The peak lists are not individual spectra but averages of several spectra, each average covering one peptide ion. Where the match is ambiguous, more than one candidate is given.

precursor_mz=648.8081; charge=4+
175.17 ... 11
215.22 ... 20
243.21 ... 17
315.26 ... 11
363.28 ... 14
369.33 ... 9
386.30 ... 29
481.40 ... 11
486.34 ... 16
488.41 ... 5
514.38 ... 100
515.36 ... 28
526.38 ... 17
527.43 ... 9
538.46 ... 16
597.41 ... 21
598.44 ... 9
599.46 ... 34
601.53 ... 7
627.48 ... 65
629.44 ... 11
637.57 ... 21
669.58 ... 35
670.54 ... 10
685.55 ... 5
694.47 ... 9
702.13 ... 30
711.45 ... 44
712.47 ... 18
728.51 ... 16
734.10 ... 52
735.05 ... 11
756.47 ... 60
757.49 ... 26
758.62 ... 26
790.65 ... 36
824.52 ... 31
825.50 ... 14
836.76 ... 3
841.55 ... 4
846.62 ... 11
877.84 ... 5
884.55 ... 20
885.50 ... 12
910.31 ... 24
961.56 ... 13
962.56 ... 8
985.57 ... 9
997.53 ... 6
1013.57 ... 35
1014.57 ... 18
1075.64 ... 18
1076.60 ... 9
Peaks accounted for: y1 +R (175.17), y3 +TS (363.28), y4 +Y (526.38), y5 +A (597.41), y6 +N (711.45), y7 +L (824.52), y8 +H (961.56), y8^2+ (481.40), y10 +GG (1075.64), y10^2+ (538.46), y12^2+ +DM(ox) (669.58), y13^2+ +E (734.10), y14^2+ +I (790.65), b3 +RSA (315.26), b4 +A (386.30), b5 +Q (514.38), b6 +L (627.48), b7 +E (756.47), b8 +Q (884.55), b9 +E (1013.57), b4-NH3 (369.33), a5 (486.34), a6 (599.46), a7 (728.51), a9 (985.57), b5 13C (515.36), y5 13C (598.44), y6 13C (712.47), b7 13C (757.49), y7 13C (825.50), b8 13C (885.50), y8 13C (962.56), b9 13C (1014.57), y10 13C (1076.60)
Ranking:
* RSAAQLEQEIEDM(ox)GGHLNAYTSR (confidence 99%)
Modifications: oxidation on M13
Elemental formula: C106H170N34O40S
Monoisotopic mass: 2591.2034 Da
Backbone bonds with an ion: 17 of 22
Stretches of unproven order: R1-A3, D12-M13, T21-S22

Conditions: The sample was sourced from Zea mays. The technique used to fragment the peptides was HCD. Fragments were measured at unit resolution, so match them within 0.5 m/z.